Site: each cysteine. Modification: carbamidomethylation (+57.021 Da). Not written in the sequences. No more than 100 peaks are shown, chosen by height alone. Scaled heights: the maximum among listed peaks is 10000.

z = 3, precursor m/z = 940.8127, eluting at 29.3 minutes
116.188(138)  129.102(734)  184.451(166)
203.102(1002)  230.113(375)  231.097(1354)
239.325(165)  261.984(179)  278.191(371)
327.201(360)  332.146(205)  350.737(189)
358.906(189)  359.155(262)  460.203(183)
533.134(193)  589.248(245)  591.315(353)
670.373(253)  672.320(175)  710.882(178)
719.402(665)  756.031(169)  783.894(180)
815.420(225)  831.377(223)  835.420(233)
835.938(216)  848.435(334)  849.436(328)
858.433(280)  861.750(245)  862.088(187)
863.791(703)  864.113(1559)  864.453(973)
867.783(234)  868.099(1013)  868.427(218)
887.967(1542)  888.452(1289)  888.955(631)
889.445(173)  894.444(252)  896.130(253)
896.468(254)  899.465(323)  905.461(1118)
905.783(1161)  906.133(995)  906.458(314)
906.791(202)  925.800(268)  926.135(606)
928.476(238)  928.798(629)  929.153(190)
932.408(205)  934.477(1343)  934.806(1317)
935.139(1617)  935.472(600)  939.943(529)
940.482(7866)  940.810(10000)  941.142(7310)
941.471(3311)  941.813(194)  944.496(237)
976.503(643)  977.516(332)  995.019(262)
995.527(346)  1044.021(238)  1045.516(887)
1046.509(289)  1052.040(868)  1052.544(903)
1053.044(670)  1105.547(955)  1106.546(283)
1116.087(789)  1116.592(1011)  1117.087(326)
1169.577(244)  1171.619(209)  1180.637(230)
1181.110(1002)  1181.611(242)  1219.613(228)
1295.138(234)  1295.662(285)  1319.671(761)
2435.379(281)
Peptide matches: {"TETQEKNTLPTKETIEQEKRSEIS selected as M+1": "90%"}
Theoretical neutral mass: 2818.4196 Da | Explained intensity: 70% | Measured neutral mass: 2819.416 Da (M+1 peak)
Marked peaks:
m/z 203.102: a2+
m/z 230.113: int(TQ)
m/z 231.097: b2+
m/z 327.201: int(PTK)
m/z 332.146: b3+
m/z 359.155: int(ETQ)
m/z 460.203: b4+
m/z 589.248: b5+
m/z 591.315: y5+
m/z 670.373: int(PTKETI)
m/z 719.402: y6+
m/z 831.377: b7+
m/z 848.435: y7+
m/z 849.436: y7+ M+1
m/z 887.967: y15++
m/z 906.791: y23+++
m/z 934.477: parent-H2O+++
m/z 934.806: parent-H2O+++ M+1
m/z 935.139: parent-H2O+++ M+2
m/z 935.472: parent-H2O+++ M+3
m/z 940.482: parent+++
m/z 940.810: parent+++ M+1
m/z 941.142: parent+++ M+2
m/z 941.471: parent+++ M+3
m/z 944.496: y16++
m/z 976.503: y8+
m/z 995.019: y17++
m/z 995.527: y17++ M+1
m/z 1045.516: b9+
m/z 1052.040: y18++
m/z 1052.544: y18++ M+1
m/z 1053.044: y18++ M+2
m/z 1105.547: y9+
m/z 1106.546: y9+ M+1
m/z 1116.087: y19++
m/z 1116.592: y19++ M+1
m/z 1117.087: y19++ M+2
m/z 1171.619: y20-H2O++
m/z 1180.637: y20++
m/z 1319.671: y11+

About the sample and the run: Organism: Homo sapiens. Experimental condition: material: cell lysate; method: SILAC, Q Exactive; silac pair: MCF-10A vs MCF-7. Fragmentation = HCD.